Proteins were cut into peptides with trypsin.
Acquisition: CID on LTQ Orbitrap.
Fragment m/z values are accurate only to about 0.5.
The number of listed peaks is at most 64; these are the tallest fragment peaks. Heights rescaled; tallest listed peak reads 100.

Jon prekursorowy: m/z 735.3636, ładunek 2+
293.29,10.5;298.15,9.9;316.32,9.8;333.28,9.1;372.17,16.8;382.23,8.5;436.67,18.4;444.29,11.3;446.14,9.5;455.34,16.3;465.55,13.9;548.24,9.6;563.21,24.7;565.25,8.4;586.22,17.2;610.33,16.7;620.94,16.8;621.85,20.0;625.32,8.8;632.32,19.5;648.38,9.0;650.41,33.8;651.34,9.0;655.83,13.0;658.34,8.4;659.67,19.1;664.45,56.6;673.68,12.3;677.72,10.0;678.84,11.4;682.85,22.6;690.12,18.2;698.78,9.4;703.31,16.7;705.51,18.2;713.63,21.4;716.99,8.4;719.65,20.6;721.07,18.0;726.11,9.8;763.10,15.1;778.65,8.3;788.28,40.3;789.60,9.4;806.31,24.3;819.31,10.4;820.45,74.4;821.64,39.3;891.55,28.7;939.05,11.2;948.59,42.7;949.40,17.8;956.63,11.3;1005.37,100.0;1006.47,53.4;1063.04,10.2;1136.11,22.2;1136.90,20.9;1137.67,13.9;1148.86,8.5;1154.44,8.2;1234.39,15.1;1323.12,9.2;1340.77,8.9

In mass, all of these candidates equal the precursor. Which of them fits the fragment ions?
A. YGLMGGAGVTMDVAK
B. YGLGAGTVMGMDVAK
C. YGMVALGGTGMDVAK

A
Matched b and y ions per candidate: 15 for A, 5 for B and 6 for C.

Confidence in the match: 0.99
Marked peaks: 316.32 -> b3-H2O | 382.23 -> y7++ | 563.21 -> y5 | 625.32 -> y13++ | 632.32 -> b7-H2O | 650.41 -> b7 | 651.34 -> b7 iso1 | 664.45 -> y6 | 806.31 -> b9 | 820.45 -> y8 | 821.64 -> y8 iso1 | 891.55 -> y9 | 948.59 -> y10 | 949.40 -> y10 iso1 | 1005.37 -> y11 | 1006.47 -> y11 iso1